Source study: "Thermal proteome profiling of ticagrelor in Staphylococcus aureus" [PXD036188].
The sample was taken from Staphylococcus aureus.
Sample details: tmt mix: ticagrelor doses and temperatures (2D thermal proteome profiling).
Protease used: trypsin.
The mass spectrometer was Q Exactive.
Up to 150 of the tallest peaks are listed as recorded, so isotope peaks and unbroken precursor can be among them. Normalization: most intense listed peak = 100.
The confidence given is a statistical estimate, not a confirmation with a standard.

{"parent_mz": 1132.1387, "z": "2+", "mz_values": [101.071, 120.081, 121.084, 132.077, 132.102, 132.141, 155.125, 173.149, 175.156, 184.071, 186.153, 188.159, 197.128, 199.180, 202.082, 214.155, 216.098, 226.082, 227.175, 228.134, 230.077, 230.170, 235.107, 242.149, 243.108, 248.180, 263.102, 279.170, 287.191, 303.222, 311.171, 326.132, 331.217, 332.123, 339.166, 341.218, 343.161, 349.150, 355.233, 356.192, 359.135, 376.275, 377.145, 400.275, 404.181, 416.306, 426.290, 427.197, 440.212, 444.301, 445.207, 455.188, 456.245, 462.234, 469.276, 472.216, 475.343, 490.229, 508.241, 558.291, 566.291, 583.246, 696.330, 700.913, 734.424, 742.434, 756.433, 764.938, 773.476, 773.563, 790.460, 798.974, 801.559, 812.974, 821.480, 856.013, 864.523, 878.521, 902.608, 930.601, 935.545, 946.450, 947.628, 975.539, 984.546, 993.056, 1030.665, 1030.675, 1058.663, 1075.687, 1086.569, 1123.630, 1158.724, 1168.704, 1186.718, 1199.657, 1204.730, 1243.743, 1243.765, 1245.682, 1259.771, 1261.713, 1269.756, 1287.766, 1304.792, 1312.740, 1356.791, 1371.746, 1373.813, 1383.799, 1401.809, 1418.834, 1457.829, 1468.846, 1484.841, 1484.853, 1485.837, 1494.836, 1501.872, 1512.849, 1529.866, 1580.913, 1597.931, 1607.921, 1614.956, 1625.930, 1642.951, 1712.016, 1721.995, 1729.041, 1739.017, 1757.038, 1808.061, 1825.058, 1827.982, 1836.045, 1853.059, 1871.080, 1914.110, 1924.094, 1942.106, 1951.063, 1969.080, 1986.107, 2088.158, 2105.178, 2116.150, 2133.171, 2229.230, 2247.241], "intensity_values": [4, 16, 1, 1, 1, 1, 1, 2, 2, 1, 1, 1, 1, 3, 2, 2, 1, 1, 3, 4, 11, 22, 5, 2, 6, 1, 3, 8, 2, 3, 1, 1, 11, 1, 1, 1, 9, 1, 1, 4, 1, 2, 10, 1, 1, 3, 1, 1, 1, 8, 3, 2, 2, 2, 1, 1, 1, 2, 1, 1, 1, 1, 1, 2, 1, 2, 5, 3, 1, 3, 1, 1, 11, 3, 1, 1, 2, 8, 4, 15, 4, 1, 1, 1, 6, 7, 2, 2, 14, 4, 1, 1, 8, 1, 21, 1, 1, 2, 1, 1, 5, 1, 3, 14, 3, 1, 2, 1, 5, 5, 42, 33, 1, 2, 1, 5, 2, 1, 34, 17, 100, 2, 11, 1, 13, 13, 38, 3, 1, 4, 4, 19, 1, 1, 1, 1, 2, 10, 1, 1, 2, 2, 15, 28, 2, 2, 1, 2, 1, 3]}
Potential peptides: {"(+229.16)-TIK(+229.16)EQQTNQLINDFL": "99%"}
Molecular formula: C95[13C]8H169N23[15N]2O31
Precursor mass error: +0.1 ppm
Bond coverage: 14 of 14
Species: Staphylococcus aureus
Precursor neutral mass: 2262.263 Da
Order taken from the database: none
Assigned peaks:
  101.071 imm. Q
  120.081 imm. F
  121.084 imm. F M+1
  132.102 y1
  199.180 internal LI-CO
  202.082 internal ND-CO
  214.155 internal QL-CO
  216.098 internal TN
  227.175 internal LI
  228.134 internal IN
  230.077 internal ND
  230.170 whole tag
  235.107 internal DF-CO
  242.149 internal QL
  243.108 internal NQ
  263.102 internal DF
  279.170 y2
  303.222 a1
  331.217 b1
  341.218 internal LIN
  343.161 internal IND
  355.233 internal QLI
  356.192 internal NQL
  377.145 internal NDF
  416.306 a2
  426.290 b2-H2O
  444.301 b2
  456.245 internal LIND
  469.276 internal NQLI
  472.216 internal QQTN
  490.229 y4-H2O
  508.241 y4
  756.433 b9-H2O^2
  773.563 a3
  801.559 b3
  812.974 b10-H2O^2
  878.521 b11^2
  902.608 a4
  930.601 b4
  935.545 b12^2
  984.546 b13-NH3^2
  993.056 b13^2
  1030.665 a5
  1058.663 b5
  1123.630 p-NH3^2
  1158.724 a6
  1168.704 b6-H2O
  1186.718 b6
  1259.771 a7
  1269.756 b7-H2O
  1287.766 b7
  1373.813 a8
  1383.799 b8-H2O
  1401.809 b8
  1501.872 a9
  1512.849 b9-NH3
  1529.866 b9
  1614.956 a10
  1625.930 b10-NH3
  1642.951 b10
  1739.017 b11-NH3
  1853.059 b12-NH3